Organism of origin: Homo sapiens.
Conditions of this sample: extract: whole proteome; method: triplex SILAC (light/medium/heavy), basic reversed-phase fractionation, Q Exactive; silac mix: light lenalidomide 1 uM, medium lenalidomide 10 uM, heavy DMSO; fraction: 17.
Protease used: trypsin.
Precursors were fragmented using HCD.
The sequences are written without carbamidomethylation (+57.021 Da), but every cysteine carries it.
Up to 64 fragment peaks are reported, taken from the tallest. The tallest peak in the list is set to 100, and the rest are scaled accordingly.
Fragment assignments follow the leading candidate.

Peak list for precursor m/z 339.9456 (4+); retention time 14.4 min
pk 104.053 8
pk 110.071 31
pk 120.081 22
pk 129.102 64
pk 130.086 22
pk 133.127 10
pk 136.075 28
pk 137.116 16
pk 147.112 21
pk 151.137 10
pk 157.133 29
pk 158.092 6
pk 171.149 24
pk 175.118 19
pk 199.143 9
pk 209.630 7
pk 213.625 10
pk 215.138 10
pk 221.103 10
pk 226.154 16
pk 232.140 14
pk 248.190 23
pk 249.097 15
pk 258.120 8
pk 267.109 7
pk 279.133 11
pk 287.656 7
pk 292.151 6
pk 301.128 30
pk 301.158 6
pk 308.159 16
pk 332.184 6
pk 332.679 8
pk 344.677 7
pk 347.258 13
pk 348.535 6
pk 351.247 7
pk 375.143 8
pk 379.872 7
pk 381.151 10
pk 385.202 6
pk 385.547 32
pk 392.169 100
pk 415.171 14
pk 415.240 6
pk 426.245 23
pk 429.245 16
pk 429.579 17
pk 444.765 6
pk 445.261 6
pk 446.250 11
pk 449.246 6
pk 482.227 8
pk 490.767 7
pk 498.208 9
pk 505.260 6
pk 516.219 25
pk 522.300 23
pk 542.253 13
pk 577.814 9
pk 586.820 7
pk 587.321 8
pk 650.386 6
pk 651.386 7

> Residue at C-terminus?
That is lysine (K).

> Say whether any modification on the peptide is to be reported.
No modifications to list.

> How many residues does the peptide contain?
Residues: 11.

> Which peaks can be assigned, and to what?
- 110.071: immonium H
- 120.081: immonium F
- 129.102: y1-H2O
- 130.086: y1-NH3
- 147.112: y1
- 157.133: a2
- 348.535: y8+++
- 429.245: y10+++
- 429.579: y10+++ M+1
- 444.765: y7-H2O++
- 445.261: y7-NH3++
- 505.260: y4-NH3
- 577.814: y9-H2O++
- 586.820: y9++
- 587.321: y9++ M+1
- 650.386: y5

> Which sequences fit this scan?
ALEHQKKEFVK
How sure: 99%
Runners-up: none close

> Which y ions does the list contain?
y1, y5, y8, y9 and y10.

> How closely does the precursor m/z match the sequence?
The m/z calculates to 339.9463, so the error is -2.1 ppm.

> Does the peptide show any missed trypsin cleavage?
2, after K6 and K7.